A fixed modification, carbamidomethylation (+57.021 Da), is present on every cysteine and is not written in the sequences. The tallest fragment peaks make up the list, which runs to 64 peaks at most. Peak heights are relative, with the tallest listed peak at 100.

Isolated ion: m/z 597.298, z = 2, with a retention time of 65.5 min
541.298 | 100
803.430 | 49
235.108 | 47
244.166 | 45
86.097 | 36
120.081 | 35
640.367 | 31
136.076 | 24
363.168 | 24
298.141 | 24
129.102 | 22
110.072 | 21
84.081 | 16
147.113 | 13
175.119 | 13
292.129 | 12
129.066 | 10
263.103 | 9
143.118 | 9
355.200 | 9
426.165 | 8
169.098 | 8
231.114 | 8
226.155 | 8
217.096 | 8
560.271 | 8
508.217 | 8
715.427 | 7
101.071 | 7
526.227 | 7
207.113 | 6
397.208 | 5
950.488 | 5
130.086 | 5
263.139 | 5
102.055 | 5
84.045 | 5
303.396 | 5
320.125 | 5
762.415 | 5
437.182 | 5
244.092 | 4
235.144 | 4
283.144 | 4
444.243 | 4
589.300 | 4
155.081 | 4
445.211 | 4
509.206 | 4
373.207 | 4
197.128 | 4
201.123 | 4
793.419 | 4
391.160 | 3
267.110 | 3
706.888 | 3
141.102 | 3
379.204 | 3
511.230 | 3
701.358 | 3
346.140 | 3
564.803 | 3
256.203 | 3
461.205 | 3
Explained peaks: [(147.113, "y1 +K"), (244.166, "y2 +P"), (373.207, "y3 +E"), (444.243, "y4 +A"), (541.298, "y5 +P"), (640.367, "y6 +V"), (803.430, "y7 +Y"), (950.488, "y8 +F"), (129.066, "b2 +AG"), (244.092, "b3 +N[+0.9840]"), (391.160, "b4 +F"), (129.102, "y1-H2O"), (130.086, "y1-NH3"), (226.155, "y2-H2O"), (355.200, "y3-H2O"), (101.071, "a2"), (363.168, "a4"), (141.102, "internal PA-CO"), (169.098, "internal PA"), (197.128, "internal VP"), (235.108, "internal N[+0.9840]F-CO"), (235.144, "internal YV-CO"), (263.103, "internal N[+0.9840]F"), (263.139, "internal YV"), (298.141, "internal PAE"), (320.125, "internal GN[+0.9840]F"), (397.208, "internal VPAE"), (426.165, "internal N[+0.9840]FY"), (84.045, "immonium E-H2O"), (84.081, "immonium K-NH3"), (102.055, "immonium E"), (120.081, "immonium F"), (136.076, "immonium Y")]
Candidate: AGN[+0.9840]FYVPAEPK - 98%
Modified residues: deamidation on N3; Molecular formula: C56H80N12O17; Theoretical neutral mass: 1192.5764 Da; Matched intensity: 72%; Cleavages seen: 9 of 10; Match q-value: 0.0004; Source protein: Large ribosomal subunit protein uL30 (RPL7, P18124); Residues: 78-88; Organism: Homo sapiens

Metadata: Source species: Homo sapiens. Conditions of this sample: material: cells; extract: anti-Flag immunoprecipitation. Cleaved with trypsin. The fragmentation method was HCD, and the measurements were made on Q Exactive HF.